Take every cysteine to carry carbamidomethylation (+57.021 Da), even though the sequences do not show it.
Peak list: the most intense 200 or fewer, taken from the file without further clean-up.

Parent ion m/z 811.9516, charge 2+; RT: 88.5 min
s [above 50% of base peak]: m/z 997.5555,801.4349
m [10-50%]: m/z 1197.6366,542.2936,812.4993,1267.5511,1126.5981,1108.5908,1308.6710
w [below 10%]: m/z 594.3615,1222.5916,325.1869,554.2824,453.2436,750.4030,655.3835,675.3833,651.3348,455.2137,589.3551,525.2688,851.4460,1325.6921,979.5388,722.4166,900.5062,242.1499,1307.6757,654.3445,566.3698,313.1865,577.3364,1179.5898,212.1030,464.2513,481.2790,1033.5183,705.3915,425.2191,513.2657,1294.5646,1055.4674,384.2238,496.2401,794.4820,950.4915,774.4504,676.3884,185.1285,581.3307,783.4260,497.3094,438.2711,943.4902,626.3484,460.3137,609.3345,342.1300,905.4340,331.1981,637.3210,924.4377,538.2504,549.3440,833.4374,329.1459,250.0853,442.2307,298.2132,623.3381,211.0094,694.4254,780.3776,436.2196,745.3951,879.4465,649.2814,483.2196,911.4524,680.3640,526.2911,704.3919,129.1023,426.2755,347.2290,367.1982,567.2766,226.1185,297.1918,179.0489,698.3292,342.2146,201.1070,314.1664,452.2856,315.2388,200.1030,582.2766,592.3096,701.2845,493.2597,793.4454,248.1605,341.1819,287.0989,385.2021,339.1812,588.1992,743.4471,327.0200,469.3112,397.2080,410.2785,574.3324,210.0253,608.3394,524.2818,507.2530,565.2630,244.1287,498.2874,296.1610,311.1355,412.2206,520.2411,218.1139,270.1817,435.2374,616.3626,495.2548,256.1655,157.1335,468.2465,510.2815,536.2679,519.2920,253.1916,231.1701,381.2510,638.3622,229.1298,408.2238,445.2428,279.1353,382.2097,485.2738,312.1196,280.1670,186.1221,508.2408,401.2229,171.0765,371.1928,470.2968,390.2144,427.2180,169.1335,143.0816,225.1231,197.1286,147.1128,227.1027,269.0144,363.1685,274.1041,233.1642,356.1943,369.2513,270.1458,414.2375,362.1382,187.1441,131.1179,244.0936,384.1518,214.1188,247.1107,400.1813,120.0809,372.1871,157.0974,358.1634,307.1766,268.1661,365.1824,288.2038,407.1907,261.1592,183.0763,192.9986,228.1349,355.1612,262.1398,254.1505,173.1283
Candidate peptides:
  LALQAQ(+0.98)PVPDELVTK [99%]
Formula: C73H123N17O24
Calculated mass: 1621.8927 Da
Source protein: Ankyrin-1 (ANK1, P16157)
Location: 1106-1120
Protein's organism: Homo sapiens
Observed mass: 1621.889 Da
Ions assigned:
  147.11 y1
  248.16 y2
  347.23 y3
  460.31 y4
  589.36 y5
  801.43 y7
  401.22 y7^2
  900.51 y8
  997.56 y9
  1126.60 y10
  1197.64 y11
  1325.69 y12
  185.13 b2
  298.21 b3
  426.28 b4
  497.31 b5
  626.35 b6
  129.10 y1-18
  783.43 y7-18
  979.54 y9-18
  1108.59 y10-18
  1307.68 y12-18
  1308.67 y12-17
  654.34 y12-18^2
  608.34 b6-18
  705.39 b7-18
  157.13 a2
  469.31 a5
  169.13 int. PV-28
  197.13 int. PV
  200.10 int. QA
  227.10 int. Q(+0.98)P
  242.15 int. LQ
  313.19 int. ALQ
  329.15 int. QAQ(+0.98)
  342.13 int. PDE
  358.16 int. DEL
  384.22 int. ALQA
  397.21 int. AQ(+0.98)PV
  442.23 int. LQAQ(+0.98)
  455.21 int. PDEL
  538.25 int. PVPDE
  554.28 int. PDELV
  651.33 int. PVPDEL

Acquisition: Species of origin: Homo sapiens. Conditions of this sample: material: synovial tissue biopsy; clinical group: rheumatoid arthritis, lymphoid pathotype; treatment: none (treatment-naive); extract: total proteome. Enzyme used for proteolysis: trypsin. Note that the instrument was Q Exactive.